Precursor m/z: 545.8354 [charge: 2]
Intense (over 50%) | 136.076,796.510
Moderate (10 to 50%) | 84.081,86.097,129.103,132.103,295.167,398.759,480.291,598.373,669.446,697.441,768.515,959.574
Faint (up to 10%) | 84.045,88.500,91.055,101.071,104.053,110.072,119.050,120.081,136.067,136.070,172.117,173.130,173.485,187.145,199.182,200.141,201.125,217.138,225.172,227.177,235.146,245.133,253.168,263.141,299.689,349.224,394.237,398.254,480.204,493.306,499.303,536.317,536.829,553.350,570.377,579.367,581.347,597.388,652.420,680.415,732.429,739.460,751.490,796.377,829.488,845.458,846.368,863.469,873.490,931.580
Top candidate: RLQTVVVYL, 0.99
Calculated mass: 1089.6546 Da
Matched intensity: 81%
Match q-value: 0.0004
Species: Homo sapiens
Fragment matches:
- Q-NH3 immonium, 84.045
- L/I immonium, 86.097
- Q immonium, 101.071
- y1, 132.103
- Y immonium, 136.076
- int. TV-CO, 173.130
- int. TV, 201.125
- int. VY-CO, 235.146
- b2-NH3, 253.168
- int. VY, 263.141
- y2, 295.167
- b5^2, 299.689
- b6^2, 349.224
- y3, 394.237
- b3, 398.254
- b7^2, 398.759
- b8^2, 480.291
- y4, 493.306
- b4, 499.303
- parent-H2O^2, 536.829
- a5, 570.377
- b5-NH3, 581.347
- b5, 598.373
- a6, 669.446
- b6-NH3, 680.415
- b6, 697.441
- a7, 768.515
- b7, 796.510
- a8, 931.580
- b8, 959.574

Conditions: Sample origin: Homo sapiens. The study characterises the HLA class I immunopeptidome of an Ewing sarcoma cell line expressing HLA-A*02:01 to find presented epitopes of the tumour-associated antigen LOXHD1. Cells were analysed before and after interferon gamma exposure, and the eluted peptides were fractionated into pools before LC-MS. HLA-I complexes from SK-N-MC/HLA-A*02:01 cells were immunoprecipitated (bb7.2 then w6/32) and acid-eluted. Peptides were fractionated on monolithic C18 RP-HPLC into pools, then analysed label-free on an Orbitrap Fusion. There was no protease digestion in this experiment. Peptides were fragmented with HCD and the spectra were recorded on Orbitrap Fusion.